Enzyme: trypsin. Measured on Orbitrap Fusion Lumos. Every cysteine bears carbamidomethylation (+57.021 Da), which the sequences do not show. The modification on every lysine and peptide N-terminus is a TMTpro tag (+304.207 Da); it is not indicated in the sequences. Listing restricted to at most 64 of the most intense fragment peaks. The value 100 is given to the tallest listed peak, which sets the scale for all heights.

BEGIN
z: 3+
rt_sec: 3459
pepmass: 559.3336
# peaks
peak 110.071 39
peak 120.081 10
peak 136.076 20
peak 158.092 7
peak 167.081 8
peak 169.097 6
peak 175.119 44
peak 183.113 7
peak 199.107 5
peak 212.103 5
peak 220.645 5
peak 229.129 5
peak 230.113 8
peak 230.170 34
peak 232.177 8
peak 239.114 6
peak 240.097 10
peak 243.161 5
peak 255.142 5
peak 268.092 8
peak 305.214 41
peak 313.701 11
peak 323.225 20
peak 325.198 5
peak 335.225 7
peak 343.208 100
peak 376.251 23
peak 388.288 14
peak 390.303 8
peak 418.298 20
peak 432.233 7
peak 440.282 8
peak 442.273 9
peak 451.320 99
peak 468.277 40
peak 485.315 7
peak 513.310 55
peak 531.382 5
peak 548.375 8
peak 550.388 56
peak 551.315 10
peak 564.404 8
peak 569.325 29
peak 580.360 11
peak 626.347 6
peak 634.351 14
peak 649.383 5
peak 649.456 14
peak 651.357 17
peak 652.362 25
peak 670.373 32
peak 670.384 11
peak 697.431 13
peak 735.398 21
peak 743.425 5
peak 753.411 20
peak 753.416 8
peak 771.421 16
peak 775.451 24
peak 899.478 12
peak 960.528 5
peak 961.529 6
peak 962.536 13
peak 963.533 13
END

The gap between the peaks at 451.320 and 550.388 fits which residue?
The gap comes to 99.068. The residue that fits is valine (V), residue mass 99.068.

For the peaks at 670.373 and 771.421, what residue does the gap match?
gap=101.048; residue=threonine (T); residue mass=101.048

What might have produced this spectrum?
YTTTQQVVK (confidence 99%)

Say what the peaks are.
immonium Y 136.08, tag ion 305.21, a_1 440.28, y_1 451.32, b_1 468.28, y_2 550.39, b_2-H2O 551.32, b_2 569.33, y_3 649.46, b_3-H2O 652.36, b_3 670.37, a_4 743.43, b_4-H2O 753.41, b_4 771.42, b_5 899.48

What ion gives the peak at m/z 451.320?
m/z 451.320 is y_1: the last residue (K), charge 1+.